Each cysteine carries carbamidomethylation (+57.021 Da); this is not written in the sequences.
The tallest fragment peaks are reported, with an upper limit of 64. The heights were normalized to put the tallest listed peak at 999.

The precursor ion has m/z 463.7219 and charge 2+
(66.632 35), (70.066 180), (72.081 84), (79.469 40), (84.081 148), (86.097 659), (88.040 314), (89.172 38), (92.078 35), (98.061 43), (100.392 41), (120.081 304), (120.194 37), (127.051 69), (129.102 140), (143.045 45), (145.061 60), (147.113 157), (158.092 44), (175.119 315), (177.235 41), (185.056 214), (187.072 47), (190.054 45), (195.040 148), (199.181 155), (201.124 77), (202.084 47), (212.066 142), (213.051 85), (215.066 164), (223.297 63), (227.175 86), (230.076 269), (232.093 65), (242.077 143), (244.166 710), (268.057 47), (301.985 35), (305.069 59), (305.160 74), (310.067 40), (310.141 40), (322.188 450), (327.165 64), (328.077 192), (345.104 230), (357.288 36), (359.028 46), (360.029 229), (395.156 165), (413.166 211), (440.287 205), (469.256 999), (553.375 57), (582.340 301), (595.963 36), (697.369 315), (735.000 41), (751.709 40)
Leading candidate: DNDLFFR (confidence 98%)
Formula: C42H59N11O13
Theoretical neutral mass: 925.4294 Da
Precursor mass error: -0.1 ppm
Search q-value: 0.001
Residues the ladder does not order: D1-N2
What each peak is: 175.119 y1 | 322.188 y2 | 469.256 y3 | 582.340 y4 | 697.369 y5 | 230.076 b2 | 345.104 b3 | 158.092 y1-NH3 | 305.160 y2-NH3 | 212.066 b2-H2O | 213.051 b2-NH3 | 328.077 b3-NH3 | 88.040 a1 | 202.084 a2 | 86.097 L/I immonium | 120.081 F immonium

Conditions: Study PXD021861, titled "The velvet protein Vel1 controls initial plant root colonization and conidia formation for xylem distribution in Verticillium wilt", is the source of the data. The material is from Verticillium dahliae JR2. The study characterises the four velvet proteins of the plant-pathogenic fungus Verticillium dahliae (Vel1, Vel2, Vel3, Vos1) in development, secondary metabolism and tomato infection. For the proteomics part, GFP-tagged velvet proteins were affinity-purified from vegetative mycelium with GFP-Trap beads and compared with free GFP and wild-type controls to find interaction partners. Mycelium grown 72 h in potato dextrose medium; lysate GFP-Trap pull-down, glycine elution, chloroform-methanol precipitation, RapiGest, trypsin digestion, StageTip cleanup; nanoLC on PepMap C18 50 cm column, Q Exactive HF, HCD, label-free quantification. Conditions of this sample: strain: JR2; material: mycelium; medium: potato dextrose medium; time: 72 h growth; extract: GFP-Trap affinity pull-down. The proteins underwent trypsin digestion. Acquisition was done on Q Exactive HF. Multiply charged fragments may be listed at their singly charged m/z, since the data were charge-deconvoluted.